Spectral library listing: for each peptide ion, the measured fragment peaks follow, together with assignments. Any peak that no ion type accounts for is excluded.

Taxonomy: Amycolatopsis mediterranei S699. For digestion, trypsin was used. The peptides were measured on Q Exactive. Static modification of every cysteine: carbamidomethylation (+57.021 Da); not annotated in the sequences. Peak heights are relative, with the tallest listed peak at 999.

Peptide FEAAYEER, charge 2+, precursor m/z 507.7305
84.0446 46 immonium E-H2O
102.0552 114 immonium E
120.0808 999 immonium F
136.0754 293 immonium Y
158.0917 33 y1-NH3
175.1188 156 y1
249.1228 617 a2
277.1176 360 b2
287.1342 34 y2-NH3
304.1609 154 y2
348.1538 78 b3
433.2035 50 y3
596.2668 184 y4
721.3177 22 y6-NH3
738.3404 758 y6
849.3650 41 y7-H2O
867.3819 102 y7
Match confidence: secure, 99%

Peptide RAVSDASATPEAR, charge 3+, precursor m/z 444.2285
112.0869 58 immonium R-NH3
131.0808 57 AS-CO internal
145.0967 210 AT-CO internal
158.0920 71 y1-NH3
159.0760 80 AS internal
173.0916 163 AT internal
175.1189 344 y1
199.1073 55 TP internal
227.1021 77 PE internal
236.6292 336 y4++
246.1557 510 y2
287.1532 51 y5++
313.6653 54 y6-H2O++
327.2134 84 b3
335.1683 83 b7-H2O++
357.1902 102 y3-H2O
375.1986 182 y3
414.2442 73 b4
455.2255 90 y4-NH3
472.2510 999 y4
512.2484 56 b5-NH3
529.2719 904 b5
573.2990 254 y5
583.2790 44 b6-NH3
600.3091 334 b6
626.3235 112 y6-H2O
644.3354 138 y6
659.3440 80 a7
669.3304 382 b7-H2O
687.3401 239 b7
713.3605 115 y7-H2O
730.3853 152 a8
758.3803 181 b8
Match confidence: secure, 99%

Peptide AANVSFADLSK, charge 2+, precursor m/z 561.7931
84.0811 388 immonium K-NH3
86.0968 550 immonium L/I
87.0556 543 immonium N
88.0395 49 immonium D
115.0866 470 a2
120.0812 189 immonium F
129.1020 849 y1-H2O
130.0862 180 y1-NH3
143.0813 463 b2
147.1126 248 y1
216.1354 45 y2-H2O
234.1434 228 y2
257.1240 645 b3
334.1384 116 FAD internal
347.2293 190 y3
421.1727 163 SFAD internal
533.2922 221 y5
680.3606 345 y6
767.3901 999 y7
866.4617 228 y8
963.4797 45 y9-NH3
980.5077 149 y9
Match confidence: secure, 99%